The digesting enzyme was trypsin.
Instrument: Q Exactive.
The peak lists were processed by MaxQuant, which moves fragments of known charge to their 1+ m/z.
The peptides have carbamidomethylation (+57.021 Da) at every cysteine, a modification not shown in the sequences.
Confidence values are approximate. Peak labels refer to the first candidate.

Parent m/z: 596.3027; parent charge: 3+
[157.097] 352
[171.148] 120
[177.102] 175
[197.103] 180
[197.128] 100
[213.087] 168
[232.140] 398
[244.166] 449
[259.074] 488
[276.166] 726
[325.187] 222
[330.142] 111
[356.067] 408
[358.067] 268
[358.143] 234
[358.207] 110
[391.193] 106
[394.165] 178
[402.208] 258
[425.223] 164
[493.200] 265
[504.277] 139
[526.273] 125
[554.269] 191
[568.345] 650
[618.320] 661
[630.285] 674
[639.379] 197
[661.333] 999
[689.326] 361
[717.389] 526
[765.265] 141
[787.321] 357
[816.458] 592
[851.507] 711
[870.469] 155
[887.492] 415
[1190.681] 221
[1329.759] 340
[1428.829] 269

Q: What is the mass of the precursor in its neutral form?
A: (m/z − 1.00728) × 3 = 1785.886 Da.

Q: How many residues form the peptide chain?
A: 16 residues in total.

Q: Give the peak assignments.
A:
ion	m/z
y2	276.166
y3	391.193
y4	504.277
y5	618.320
y6	717.389
y7	816.458
y8	887.492
b7	787.321
y8-17	870.469

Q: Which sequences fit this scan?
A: ASEQENQLAVVNLDTR 99%

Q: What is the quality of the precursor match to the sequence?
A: Since the calculated m/z is 596.3025, the error works out to +0.3 ppm.

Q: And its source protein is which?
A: Aspartate--tRNA ligase, cytoplasmic (dars-1, Q03577), residues 194 to 209.

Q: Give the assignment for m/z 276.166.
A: The signal at m/z 276.166 is annotated y2: the last 2 residues (TR), charge 1+.